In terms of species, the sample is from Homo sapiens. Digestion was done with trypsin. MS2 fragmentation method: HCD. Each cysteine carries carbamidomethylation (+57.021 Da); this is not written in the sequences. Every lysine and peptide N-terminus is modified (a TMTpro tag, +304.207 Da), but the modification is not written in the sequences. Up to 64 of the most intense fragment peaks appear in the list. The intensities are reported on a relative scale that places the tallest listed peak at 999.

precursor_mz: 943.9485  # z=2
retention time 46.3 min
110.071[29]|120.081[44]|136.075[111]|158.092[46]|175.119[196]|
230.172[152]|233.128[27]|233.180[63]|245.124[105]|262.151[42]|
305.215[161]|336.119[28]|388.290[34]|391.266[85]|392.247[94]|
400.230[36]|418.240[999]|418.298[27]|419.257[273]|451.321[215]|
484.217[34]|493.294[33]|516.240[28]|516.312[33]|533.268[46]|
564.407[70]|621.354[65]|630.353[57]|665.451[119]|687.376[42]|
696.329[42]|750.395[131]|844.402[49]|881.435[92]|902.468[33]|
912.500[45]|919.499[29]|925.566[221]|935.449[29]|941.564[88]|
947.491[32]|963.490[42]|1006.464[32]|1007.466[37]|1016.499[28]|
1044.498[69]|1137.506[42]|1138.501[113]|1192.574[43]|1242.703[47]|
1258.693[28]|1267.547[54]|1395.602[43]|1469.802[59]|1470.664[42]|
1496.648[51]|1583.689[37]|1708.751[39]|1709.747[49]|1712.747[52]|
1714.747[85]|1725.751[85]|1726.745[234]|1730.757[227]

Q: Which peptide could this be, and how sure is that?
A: STQEMYFYDGVSR
Certainty: very strong

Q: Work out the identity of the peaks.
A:
- 120.081: Imm-F
- 136.075: Imm-Y
- 158.092: y1-NH3
- 175.119: y1
- 245.124: y2-NH3
- 262.151: y2
- 305.215: cleaved tag
- 336.119: internal YDG
- 392.247: b1
- 400.230: y4-H2O
- 418.240: y4
- 493.294: b2
- 516.240: y5-NH3
- 533.268: y5
- 621.354: b3
- 696.329: y6
- 750.395: b4
- 881.435: b5
- 1006.464: y8
- 1007.466: y8 isotope
- 1016.499: a6
- 1044.498: b6
- 1137.506: y9

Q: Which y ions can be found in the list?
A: y1, y2, y4, y5, y6, y8 and y9.

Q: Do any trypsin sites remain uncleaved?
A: No missed cleavages.